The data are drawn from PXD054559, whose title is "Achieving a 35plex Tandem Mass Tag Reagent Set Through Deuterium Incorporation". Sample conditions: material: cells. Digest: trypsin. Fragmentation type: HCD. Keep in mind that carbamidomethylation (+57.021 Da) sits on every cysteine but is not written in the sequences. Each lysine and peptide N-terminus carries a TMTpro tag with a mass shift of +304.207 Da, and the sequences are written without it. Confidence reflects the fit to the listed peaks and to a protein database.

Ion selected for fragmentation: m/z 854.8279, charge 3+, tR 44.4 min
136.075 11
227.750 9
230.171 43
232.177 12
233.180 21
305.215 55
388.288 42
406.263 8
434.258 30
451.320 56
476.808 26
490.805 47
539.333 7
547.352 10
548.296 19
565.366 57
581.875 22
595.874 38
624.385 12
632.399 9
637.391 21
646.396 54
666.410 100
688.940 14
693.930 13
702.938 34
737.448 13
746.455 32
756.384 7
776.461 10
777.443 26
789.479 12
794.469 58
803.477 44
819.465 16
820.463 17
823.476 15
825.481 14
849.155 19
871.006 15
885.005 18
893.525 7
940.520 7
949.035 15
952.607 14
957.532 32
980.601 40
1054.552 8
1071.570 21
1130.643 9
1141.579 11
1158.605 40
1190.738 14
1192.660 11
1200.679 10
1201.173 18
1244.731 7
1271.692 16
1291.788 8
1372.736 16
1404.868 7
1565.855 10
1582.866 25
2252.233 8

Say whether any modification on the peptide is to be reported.
Nope.

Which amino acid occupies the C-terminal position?
The residue is lysine (K).

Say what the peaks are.
y1 +K: 451.320
y2 +N: 565.366
y3 +T: 666.410
y4 +Q: 794.469
y5 +Y: 957.532
y6 +N: 1071.570
y7 +S: 1158.605
y8 +L: 1271.692
y9 +T: 1372.736
y11 +PL: 1582.866
b1 +E: 434.258
b2 +N: 548.296
b3 +K: 980.601
b3(2+): 490.805
b4(2+) +P: 539.333
b5 +L: 1190.738
b5(2+): 595.874
b6 +T: 1291.788
b6(2+): 646.396
b7 +L: 1404.868
b7(2+): 702.938
b8(2+) +S: 746.455
b9(2+) +N: 803.477
b10(2+) +Y: 885.005
b11(2+) +Q: 949.035
y2-H2O: 547.352
y4-H2O: 776.461
y4-NH3: 777.443
y6-NH3: 1054.552
y7-NH3: 1141.579
y11-NH3: 1565.855
b6-H2O(2+): 637.391
b7-H2O(2+): 693.930
b8-H2O(2+): 737.448
a1: 406.263
a3: 952.607
prec-NH3(3+): 849.155
imm(Y): 136.075
tag ion: 305.215

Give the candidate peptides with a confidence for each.
1) ENKPLTLSNYQTNK (prob. 99%)

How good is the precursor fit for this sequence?
Error in ppm: -0.6 (calculated m/z 854.8284).